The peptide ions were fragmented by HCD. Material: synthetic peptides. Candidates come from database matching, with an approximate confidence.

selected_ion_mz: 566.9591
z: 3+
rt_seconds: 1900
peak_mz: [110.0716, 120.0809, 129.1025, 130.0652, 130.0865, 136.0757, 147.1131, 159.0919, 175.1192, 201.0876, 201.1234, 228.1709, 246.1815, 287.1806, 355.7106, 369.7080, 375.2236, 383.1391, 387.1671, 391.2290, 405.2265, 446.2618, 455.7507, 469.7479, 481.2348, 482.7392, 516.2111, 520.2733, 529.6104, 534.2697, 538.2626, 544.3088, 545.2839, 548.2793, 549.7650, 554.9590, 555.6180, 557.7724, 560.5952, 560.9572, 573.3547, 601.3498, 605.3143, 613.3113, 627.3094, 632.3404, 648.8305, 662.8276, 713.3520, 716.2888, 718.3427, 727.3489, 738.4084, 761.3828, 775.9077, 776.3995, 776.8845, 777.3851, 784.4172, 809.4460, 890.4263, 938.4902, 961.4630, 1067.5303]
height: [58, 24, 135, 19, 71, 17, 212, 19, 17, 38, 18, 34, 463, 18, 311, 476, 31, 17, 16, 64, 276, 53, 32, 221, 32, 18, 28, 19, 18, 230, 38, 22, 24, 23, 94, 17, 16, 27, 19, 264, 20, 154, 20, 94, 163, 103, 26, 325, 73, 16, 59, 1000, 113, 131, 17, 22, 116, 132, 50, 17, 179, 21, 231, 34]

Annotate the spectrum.
- 147.1131: y1
- 246.1815: y2
- 375.2236: y3
- 446.2618: y4
- 632.3404: y5
- 761.3828: y6
- 890.4263: y7
- 961.4630: y8
- 481.2348: y8++
- 549.7650: y9++
- 784.4172: y13++
- 601.3498: b5
- 738.4084: b6
- 369.7080: b6++
- 809.4460: b7
- 405.2265: b7++
- 938.4902: b8
- 469.7479: b8++
- 1067.5303: b9
- 534.2697: b9++
- 627.3094: b10++
- 662.8276: b11++
- 727.3489: b12++
- 776.8845: b13++
- 129.1025: y1-H2O
- 130.0865: y1-NH3
- 228.1709: y2-H2O
- 775.9077: y13-NH3++
- 718.3427: b12-H2O++
- 573.3547: a5
- 560.9572: precursor-H2O+++
- 201.0876: int(AE)
- 387.1671: int(EWA)
- 516.2111: int(AEEW)
- 110.0716: immonium H
- 159.0919: immonium W
- 777.3851: b13++ 13C

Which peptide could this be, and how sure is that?
MSRLLHAEEWAEVK, probability 0.99

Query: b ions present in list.
b5, b6, b7, b8, b9, b10, b11, b12 and b13.

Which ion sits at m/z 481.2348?
The peak at m/z 481.2348 is assigned to y8++, which represents the last 8 residues (AEEWAEVK), charge 2+.

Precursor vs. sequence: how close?
Expected m/z 566.9593; deviation -0.3 ppm.